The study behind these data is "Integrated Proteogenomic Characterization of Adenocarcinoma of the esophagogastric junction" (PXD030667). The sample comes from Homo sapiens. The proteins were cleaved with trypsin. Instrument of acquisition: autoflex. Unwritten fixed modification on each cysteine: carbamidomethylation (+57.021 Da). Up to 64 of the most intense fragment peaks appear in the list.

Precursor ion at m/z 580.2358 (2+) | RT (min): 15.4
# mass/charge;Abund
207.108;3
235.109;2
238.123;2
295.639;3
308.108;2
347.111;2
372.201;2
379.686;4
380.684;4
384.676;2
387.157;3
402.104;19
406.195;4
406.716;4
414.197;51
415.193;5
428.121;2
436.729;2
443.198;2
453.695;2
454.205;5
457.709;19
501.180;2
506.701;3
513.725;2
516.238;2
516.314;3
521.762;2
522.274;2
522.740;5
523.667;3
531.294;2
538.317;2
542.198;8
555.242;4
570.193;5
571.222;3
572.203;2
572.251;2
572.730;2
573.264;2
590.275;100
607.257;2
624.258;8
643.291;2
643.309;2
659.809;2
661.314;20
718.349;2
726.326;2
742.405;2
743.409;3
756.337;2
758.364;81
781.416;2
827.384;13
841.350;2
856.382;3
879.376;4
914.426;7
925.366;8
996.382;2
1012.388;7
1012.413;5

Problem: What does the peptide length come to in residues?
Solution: Number of residues: 11.

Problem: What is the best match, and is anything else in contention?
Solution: FSS(ph)PAPSSDGK (confidence 99%)

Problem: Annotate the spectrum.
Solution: b2 = 235.109; y6^2 = 295.639; y8^2 = 379.686; b3 = 402.104; y4 = 406.195; y9-H3PO4^2 = 414.197; y10-H3PO4^2 = 457.709; y10^2 = 506.701; a5 = 542.198; internal PAPSSD = 555.242; b5 = 570.193; p-H2O^2 = 571.222; y6 = 590.275; y7-H2O = 643.309; y7 = 661.314; y8 = 758.364; y9-H3PO4 = 827.384; y10-H3PO4 = 914.426; y9 = 925.366; y10 = 1012.388

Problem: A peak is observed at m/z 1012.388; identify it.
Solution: The ion observed at m/z 1012.388 is y10. It represents the last 10 residues (SSPAPSSDGK), charge 1+.

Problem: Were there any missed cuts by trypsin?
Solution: Zero missed sites.

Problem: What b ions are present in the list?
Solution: b2, b3 and b5.